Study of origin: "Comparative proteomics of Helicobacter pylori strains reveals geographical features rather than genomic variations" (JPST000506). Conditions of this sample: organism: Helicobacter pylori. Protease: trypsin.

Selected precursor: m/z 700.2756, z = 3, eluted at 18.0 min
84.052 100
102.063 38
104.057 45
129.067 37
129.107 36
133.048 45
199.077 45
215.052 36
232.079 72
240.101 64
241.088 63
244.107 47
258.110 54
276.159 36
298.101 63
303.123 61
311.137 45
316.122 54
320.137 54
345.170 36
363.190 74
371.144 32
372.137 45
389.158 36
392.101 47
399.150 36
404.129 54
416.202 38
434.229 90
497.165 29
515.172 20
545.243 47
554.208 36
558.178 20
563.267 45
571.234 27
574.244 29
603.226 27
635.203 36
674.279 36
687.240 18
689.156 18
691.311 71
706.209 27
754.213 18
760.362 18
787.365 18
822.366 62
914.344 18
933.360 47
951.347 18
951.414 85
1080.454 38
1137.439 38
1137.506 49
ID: AC(+57.02)AC(+57.02)NEQQGEEMQEASEK (0.90)
Molecular formula: C79H127N25O36S3
Precursor error: +0.6 ppm
Share of listed intensity explained: 23%
Bonds covered: 8 of 17
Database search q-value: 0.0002
Organism: Helicobacter pylori
Residues whose order the peaks leave open: A1-C2, A3-G9, M12-Q13, E17-K18
Peaks accounted for: b2 = 232.079; y2 = 276.159; y3 = 363.190; int C(+57.02)NE = 404.129; y4 = 434.229; y5 = 563.267; y7 = 822.366; y8 = 951.414; y9 = 1080.454